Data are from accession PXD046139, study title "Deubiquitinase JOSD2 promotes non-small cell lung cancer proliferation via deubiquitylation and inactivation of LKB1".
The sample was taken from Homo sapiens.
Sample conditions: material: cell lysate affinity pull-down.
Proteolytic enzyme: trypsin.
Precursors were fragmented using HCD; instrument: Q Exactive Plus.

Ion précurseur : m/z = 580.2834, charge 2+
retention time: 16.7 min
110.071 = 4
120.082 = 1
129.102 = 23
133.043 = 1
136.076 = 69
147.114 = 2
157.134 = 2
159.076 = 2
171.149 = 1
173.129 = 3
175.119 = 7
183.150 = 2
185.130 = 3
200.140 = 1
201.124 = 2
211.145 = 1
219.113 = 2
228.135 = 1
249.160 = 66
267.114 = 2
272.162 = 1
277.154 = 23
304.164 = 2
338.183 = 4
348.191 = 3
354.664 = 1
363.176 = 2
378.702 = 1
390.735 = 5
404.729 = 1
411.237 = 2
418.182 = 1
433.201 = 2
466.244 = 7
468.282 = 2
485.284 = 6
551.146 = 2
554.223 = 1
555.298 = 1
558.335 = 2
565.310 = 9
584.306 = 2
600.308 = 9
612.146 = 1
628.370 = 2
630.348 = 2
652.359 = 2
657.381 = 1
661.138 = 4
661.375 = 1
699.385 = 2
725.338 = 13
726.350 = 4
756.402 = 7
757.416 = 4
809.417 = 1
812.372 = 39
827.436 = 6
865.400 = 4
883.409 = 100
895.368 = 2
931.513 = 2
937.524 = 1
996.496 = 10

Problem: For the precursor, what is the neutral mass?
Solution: It comes to 1158.552 Da, via (m/z − 1.00728) × 2.

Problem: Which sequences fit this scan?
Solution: YLASC(cam)VQYR - high, 99%

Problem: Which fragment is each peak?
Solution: immonium C(cam) at 133.043 | immonium Y at 136.076 | int LA-CO at 157.134 | int AS at 159.076 | y1 at 175.119 | int LA at 185.130 | int VQ-CO at 200.140 | int VQ at 228.135 | a2 at 249.160 | int LAS at 272.162 | b2 at 277.154 | y2 at 338.183 | b3 at 348.191 | y5-NH3++ at 354.664 | y5++ at 363.176 | y7-H2O++ at 433.201 | y3 at 466.244 | y4 at 565.310 | y5 at 725.338 | y6 at 812.372 | y7-H2O at 865.400 | y7 at 883.409 | y8 at 996.496

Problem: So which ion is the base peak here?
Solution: m/z: 883.409 | Ion: y7 | Description: the last 7 residues (ASCVQYR), charge 1+

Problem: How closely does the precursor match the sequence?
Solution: The calculated value is m/z 580.2819, and the resulting error is +2.6 ppm.

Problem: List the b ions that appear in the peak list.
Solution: b2 and b3.

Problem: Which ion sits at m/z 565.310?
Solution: Assignment for m/z 565.310: y4, i.e. the last 4 residues (VQYR), charge 1+.